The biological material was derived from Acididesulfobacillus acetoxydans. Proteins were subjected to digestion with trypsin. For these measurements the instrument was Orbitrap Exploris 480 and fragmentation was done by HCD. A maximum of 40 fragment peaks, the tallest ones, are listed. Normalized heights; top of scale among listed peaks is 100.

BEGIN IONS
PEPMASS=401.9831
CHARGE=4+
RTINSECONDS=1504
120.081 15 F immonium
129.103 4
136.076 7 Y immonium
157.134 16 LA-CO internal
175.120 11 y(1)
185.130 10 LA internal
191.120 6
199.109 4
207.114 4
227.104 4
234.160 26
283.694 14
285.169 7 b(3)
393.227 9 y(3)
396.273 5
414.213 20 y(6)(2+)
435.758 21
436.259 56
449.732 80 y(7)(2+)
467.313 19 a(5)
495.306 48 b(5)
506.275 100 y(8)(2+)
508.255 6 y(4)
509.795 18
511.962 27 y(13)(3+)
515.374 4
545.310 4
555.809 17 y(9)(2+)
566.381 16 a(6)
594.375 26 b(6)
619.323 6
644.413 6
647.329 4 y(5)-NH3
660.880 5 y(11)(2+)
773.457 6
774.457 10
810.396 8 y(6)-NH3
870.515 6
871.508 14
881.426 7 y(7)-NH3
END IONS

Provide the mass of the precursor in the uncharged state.
1603.903 Da = 4 × (m/z − 1.00728).

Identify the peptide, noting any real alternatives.
AGRPLVLAYRDFAR
Probability: 0.99

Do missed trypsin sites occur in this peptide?
1 altogether: after R10.

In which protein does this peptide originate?
Creatinase/Aminopeptidase P/Spt16, N-terminal (DEACI_0686, A0A8S0XV61), residues 52 to 65.

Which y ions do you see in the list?
y1, y3, y4, y6, y7, y8, y9, y11 and y13.